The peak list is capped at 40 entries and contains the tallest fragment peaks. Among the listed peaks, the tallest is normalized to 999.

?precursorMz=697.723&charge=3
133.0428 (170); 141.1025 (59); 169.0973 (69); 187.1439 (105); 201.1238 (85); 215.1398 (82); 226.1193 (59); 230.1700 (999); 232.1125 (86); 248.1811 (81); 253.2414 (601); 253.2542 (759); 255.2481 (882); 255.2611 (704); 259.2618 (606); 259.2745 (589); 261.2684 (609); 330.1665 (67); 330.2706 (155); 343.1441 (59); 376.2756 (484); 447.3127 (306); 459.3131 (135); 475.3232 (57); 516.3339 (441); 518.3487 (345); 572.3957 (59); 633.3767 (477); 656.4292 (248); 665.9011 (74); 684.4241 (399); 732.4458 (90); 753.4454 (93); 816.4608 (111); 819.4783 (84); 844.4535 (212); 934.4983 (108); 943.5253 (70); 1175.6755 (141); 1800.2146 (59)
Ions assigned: {"Imm-C(cam)": 133.0428, "int(GPA)": 226.1193, "cleaved tag": 230.1700, "int(TLD)": 330.1665, "a1": 330.2706, "y1": 376.2756, "y2": 447.3127, "b2": 459.3131, "b3": 516.3339, "y3": 518.3487, "y4": 633.3767, "a5": 656.4292, "b5": 684.4241, "y5": 732.4458, "a6": 816.4608, "y6": 819.4783, "b6": 844.4535, "y7": 934.4983, "b7": 943.5253}
Best match: K(tmt)TGPAC(cam)VTLDSVDAAK(tmt)
Conf.: 99%
Next best: none found
Formula: C84[13C]8H157N21[15N]2O29S | Matched intensity: 46% | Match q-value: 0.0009 | Order taken from the database: K1-T2, P4-A5, T8-L9

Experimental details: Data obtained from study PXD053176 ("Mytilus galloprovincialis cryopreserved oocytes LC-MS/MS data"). Sample organism: Mytilus galloprovincialis. Digestion of the proteins employed trypsin. Recorded on LTQ Orbitrap Elite.